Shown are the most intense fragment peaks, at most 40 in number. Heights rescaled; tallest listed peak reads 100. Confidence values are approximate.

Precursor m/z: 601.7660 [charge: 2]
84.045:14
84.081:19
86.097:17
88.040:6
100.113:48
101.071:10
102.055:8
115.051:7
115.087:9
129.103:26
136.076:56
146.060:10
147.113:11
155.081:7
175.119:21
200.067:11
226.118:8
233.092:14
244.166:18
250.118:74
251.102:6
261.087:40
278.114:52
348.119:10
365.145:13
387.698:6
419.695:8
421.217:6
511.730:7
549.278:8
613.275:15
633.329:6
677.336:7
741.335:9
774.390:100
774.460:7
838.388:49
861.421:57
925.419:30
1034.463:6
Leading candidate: NYSPQQYM[Oxidation]R (0.99)
Molecular formula: C51H75N15O17S
Matched intensity: 73%
Bond coverage: 5 of 8
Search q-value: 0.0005
Neutral mass: 1201.517 Da
Peaks accounted for: 774.390: y6-CH4SO, 250.118: a2, 861.421: y7-CH4SO, 136.076: immonium Y, 278.114: b2, 838.388: y6, 261.087: b2-NH3, 925.419: y7, 175.119: y1, 613.275: y4, 233.092: int. YS-H2O, 84.045: immonium Q-NH3, 365.145: b3, 101.071: immonium Q, 348.119: b3-NH3, 741.335: y5, 419.695: y6 2+, 226.118: int. PQ, 549.278: y4-CH4SO, 677.336: y5-CH4SO, 387.698: y6-CH4SO 2+, 421.217: y3-CH4SO, 251.102: int. YS

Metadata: Protease: trypsin. The instrument in this experiment was Q Exactive. The software merged each recognised isotope cluster into one peak at charge 1.